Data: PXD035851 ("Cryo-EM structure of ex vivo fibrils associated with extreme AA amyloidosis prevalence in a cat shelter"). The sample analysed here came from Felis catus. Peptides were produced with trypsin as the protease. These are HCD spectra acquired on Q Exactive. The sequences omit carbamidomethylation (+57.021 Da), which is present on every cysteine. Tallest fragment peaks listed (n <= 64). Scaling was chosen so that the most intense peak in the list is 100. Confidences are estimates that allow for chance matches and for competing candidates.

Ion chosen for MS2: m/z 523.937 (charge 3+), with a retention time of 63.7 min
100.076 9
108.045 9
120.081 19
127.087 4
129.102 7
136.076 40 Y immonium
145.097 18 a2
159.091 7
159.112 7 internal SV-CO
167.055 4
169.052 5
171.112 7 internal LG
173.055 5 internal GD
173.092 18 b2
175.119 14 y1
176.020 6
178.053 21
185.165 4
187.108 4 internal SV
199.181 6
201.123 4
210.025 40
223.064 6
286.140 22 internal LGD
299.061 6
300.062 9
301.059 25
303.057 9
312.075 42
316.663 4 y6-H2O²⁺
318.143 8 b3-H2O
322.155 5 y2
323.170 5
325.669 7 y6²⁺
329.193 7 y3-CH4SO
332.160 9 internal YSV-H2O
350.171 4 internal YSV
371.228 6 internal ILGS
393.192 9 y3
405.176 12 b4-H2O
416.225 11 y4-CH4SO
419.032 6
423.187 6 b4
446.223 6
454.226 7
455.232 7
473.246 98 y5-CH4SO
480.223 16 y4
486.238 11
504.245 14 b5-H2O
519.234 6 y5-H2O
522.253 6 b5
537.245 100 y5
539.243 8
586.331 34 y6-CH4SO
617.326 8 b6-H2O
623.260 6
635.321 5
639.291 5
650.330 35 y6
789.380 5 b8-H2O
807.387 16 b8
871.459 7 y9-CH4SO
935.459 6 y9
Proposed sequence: ATYSVLGDILGSAM(+15.99)R
Posterior probability: 99%
Elemental formula: C67H112N18O23S
Theoretical neutral mass: 1568.7868 Da
Matched intensity: 65%
Backbone bonds with an ion: 11 of 14
Organism: Felis catus
Residues the ladder does not order: A1-T2, Y3-S4, G7-D8